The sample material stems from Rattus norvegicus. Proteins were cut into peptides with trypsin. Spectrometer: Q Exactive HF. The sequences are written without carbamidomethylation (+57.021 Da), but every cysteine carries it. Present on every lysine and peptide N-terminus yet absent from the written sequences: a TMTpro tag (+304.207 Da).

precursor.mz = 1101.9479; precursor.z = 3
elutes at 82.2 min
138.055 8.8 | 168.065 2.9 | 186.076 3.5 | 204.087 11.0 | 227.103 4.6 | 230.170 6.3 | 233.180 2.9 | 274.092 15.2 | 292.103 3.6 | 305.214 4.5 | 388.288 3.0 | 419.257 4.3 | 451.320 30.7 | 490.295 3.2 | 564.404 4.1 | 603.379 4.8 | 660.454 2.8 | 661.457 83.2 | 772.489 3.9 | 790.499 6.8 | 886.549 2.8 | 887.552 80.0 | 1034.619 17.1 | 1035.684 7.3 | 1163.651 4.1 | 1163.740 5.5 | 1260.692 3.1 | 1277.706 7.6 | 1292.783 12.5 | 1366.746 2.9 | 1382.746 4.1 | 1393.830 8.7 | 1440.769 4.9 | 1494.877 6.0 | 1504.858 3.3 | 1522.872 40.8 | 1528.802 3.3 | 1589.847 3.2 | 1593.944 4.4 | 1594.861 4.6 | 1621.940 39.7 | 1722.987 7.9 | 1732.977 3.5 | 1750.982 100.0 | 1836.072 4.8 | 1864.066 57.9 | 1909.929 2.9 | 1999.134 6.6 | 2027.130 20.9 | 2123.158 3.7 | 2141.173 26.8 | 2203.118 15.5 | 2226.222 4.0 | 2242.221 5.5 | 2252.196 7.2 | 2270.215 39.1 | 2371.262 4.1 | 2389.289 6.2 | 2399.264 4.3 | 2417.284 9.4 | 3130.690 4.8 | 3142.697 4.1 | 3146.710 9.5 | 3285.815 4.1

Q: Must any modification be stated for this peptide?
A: None.

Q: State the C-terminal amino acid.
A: Lysine [K].

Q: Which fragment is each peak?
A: y1 +K (451.320); y2 +I (564.404); y3 +P (661.457); y4 +E (790.499); y5 +P (887.552); y6 +F (1034.619); y8 +NE (1277.706); y9 +Y (1440.769); b1 +N (419.257); b2 +A (490.295); b3 +L (603.379); b4 +K (1035.684); b5 +Q (1163.740); b6 +E (1292.783); b7 +T (1393.830); b8 +E (1522.872); b9 +V (1621.940); b10 +E (1750.982); b11 +L (1864.066); b12 +Y (2027.130); b13 +N (2141.173); b14 +E (2270.215); b15 +F (2417.284); y4-H2O (772.489); b8-H2O (1504.858); b10-H2O (1732.977); b13-H2O (2123.158); b14-H2O (2252.196); b15-H2O (2399.264); a8 (1494.877); a9 (1593.944); a10 (1722.987); a11 (1836.072); a12 (1999.134); a14 (2242.221); a15 (2389.289); int PE (227.103); cleaved tag (305.214)

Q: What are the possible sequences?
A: NALKQETEVELYNEFPEPIK, 99%

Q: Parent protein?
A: Ras-related protein Rab-7a (Rab7a, P09527), residues 172 to 191.

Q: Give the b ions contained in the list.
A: b1, b2, b3, b4, b5, b6, b7, b8, b9, b10, b11, b12, b13, b14 and b15.